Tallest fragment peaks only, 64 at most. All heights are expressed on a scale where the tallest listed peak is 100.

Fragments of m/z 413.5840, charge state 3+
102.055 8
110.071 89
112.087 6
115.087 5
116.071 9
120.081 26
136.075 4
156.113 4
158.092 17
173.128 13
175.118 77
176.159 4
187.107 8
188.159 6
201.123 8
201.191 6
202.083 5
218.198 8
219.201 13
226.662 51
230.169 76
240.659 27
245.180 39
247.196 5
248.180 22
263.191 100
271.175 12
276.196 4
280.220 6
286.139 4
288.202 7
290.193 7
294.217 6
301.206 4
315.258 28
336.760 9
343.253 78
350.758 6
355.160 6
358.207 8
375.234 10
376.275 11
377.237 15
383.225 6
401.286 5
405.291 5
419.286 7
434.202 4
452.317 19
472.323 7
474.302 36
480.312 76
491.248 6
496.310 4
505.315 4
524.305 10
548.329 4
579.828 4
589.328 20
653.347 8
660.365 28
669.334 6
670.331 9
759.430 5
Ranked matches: {"[TMT6plex]-LHVADVSLR": "very high"}
Error: -3.5 ppm | Explained intensity: 59% | From protein: Acetyl-CoA carboxylase 1 (Acaca, Q5SWU9) | Observed mass: 1237.730 Da | Termini: one end was not made by the enzyme | Order taken from the database: none
Identified fragments: 110.071 [H immonium], 112.087 [R-NH3 immonium], 158.092 [y1-NH3], 173.128 [int. SL-CO], 175.118 [y1], 187.107 [int. VS], 201.123 [int. SL], 230.169 [intact tag], 240.659 [b2^2+], 271.175 [y2-NH3], 286.139 [int. VAD], 288.202 [y2], 290.193 [b3^2+], 315.258 [a1], 343.253 [b1], 358.207 [y3-NH3], 375.234 [y3], 383.225 [b5^2+], 452.317 [a2], 474.302 [y4], 480.312 [b2], 589.328 [y5], 660.365 [y6], 759.430 [y7]

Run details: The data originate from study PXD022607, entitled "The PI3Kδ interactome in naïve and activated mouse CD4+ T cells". Sampled organism(s): Mus musculus. Proteolysis was carried out with trypsin. Measured on Q Exactive Plus (HCD).